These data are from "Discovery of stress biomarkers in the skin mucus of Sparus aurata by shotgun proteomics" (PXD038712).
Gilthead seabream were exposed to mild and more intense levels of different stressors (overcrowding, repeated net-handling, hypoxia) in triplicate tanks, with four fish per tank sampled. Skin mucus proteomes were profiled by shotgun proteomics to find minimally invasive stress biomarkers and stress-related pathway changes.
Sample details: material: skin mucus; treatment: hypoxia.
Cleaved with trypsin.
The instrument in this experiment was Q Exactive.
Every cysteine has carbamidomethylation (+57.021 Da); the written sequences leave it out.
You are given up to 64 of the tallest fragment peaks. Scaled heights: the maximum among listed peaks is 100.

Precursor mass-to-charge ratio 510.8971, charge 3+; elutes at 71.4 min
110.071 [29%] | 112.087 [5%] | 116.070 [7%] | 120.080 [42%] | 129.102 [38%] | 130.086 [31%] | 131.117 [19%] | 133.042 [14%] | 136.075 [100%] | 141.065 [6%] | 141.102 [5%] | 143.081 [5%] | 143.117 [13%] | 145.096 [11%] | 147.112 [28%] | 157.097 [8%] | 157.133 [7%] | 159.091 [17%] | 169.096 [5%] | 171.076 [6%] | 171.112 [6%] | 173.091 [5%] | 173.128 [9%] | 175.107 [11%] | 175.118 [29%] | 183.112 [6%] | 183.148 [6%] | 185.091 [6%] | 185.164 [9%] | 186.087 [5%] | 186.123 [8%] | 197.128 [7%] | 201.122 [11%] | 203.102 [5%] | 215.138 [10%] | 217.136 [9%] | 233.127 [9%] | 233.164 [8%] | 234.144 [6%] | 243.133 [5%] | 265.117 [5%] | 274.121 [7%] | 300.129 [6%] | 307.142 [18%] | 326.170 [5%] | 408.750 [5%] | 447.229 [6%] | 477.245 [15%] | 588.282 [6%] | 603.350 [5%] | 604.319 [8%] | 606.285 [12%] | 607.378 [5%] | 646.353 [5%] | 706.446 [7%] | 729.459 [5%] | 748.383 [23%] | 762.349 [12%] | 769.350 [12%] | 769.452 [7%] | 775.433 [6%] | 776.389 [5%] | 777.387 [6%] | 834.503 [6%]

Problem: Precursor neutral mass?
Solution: It comes to 1529.669 Da, via (m/z − 1.00728) × 3.

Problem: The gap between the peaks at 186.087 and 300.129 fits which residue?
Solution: For a gap of 114.042, the match is asparagine (N), with residue mass 114.043.

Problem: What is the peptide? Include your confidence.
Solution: ANNMAPYYEGLCK (very high)

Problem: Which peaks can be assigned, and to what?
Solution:
147.11 → y1
307.14 → y2
477.25 → y4
606.29 → y5
769.35 → y6
186.09 → b2
300.13 → b3
129.10 → y1-H2O
130.09 → y1-NH3
588.28 → y5-H2O
133.04 → immonium C(cam)
136.08 → immonium Y